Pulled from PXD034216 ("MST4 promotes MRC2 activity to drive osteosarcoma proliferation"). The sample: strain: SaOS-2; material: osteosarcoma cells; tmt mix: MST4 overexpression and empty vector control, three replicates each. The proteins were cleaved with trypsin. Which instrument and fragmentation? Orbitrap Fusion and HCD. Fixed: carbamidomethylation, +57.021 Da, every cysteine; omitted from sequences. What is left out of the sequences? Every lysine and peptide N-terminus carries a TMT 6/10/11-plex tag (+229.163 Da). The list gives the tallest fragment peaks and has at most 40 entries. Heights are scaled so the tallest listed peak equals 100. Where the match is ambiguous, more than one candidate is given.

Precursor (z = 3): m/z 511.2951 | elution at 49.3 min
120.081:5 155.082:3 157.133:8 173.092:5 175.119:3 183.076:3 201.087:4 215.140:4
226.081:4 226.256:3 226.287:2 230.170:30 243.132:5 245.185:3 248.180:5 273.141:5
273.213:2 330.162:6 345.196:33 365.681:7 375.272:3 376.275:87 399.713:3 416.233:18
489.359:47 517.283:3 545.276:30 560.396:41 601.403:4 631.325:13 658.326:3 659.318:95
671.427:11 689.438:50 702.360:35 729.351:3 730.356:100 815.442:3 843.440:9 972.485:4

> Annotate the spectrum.
y1 +K (376.275) | y2 +L (489.359) | y2++ (245.185) | y3 +A (560.396) | y4 +E (689.438) | b1 +N[Deamidated] (345.196) | b2 +A (416.233) | b3 +E (545.276) | b4 +N (659.318) | b5 +A (730.356) | b6 +I (843.440) | b7 +E (972.485) | y4-H2O (671.427) | a3 (517.283) | a4 (631.325) | a5 (702.360) | a6 (815.442) | int. AE-CO (173.092) | int. AE-H2O (183.076) | int. AE (201.087) | int. IE-CO (215.140) | int. IE (243.132) | intact tag (230.170)

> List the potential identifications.
N[Deamidated]AENAIEALK
Est. probability: 99%

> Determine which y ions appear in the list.
y1, y2, y3 and y4.

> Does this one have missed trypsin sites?
Zero.

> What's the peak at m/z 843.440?
The peak at m/z 843.440 is assigned to b6, which represents the first 6 residues (NAENAI), charge 1+.